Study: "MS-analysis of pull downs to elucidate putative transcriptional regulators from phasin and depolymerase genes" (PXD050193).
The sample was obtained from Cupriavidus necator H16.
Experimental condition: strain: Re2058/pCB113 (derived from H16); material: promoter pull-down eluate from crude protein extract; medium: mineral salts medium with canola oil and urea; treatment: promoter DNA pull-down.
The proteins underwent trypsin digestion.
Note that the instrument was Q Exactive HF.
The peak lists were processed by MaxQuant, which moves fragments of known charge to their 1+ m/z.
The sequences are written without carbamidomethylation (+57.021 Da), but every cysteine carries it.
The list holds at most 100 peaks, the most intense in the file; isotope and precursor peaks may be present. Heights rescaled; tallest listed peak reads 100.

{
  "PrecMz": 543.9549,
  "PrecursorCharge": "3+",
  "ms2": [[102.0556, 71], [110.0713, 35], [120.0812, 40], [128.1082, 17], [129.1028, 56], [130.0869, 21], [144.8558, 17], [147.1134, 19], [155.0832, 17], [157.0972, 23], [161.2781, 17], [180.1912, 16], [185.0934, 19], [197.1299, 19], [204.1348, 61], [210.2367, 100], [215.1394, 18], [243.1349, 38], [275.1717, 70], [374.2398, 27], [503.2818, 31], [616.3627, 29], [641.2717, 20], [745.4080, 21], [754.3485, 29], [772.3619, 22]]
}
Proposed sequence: EAFHSSILELEVAGK
Conf.: 0.99
Close rivals: none close
Modified residues: none
Elemental formula: C73H116N18O24
Share of listed intensity explained: 71%
Bond coverage: 8 of 14
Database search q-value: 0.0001
Taxon: Cupriavidus necator
Ion assignments: y1 147.11; y2 204.13; y3 275.17; y4 374.24; y5 503.28; y6 616.36; y7 745.41; b7 772.36; y1-H2O 129.10; y1-NH3 130.09; b6-H2O 641.27; b7-H2O 754.35; a1 102.06; int(LE-CO) 215.14; int(LE) 243.13; imm. H 110.07; imm. F 120.08